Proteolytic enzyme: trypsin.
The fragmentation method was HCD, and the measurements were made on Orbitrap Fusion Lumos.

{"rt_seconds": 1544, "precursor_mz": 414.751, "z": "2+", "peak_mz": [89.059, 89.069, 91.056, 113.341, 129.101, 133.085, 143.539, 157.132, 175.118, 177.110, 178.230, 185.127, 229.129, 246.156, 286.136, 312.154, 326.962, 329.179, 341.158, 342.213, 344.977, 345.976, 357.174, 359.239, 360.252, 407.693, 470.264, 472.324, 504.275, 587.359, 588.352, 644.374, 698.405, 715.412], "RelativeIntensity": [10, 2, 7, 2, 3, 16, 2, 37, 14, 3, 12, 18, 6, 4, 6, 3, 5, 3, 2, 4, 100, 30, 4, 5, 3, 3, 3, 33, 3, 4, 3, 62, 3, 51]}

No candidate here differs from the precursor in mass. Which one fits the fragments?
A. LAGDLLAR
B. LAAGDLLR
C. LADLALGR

A (LAGDLLAR).

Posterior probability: 0.99
Annotated peaks:
| m/z | ion |
|---|---|
| 644.37 | y_6 |
| 715.41 | y_7 |
| 157.13 | a_2 |
| 472.32 | y_4 |
| 185.13 | b_2 |
| 175.12 | y_1 |
| 229.13 | y_2-NH3 |
| 359.24 | y_3 |
| 587.36 | y_5 |
| 357.17 | b_4 |
| 246.16 | y_2 |
| 342.21 | y_3-NH3 |
| 470.26 | b_5 |
| 329.18 | a_4 |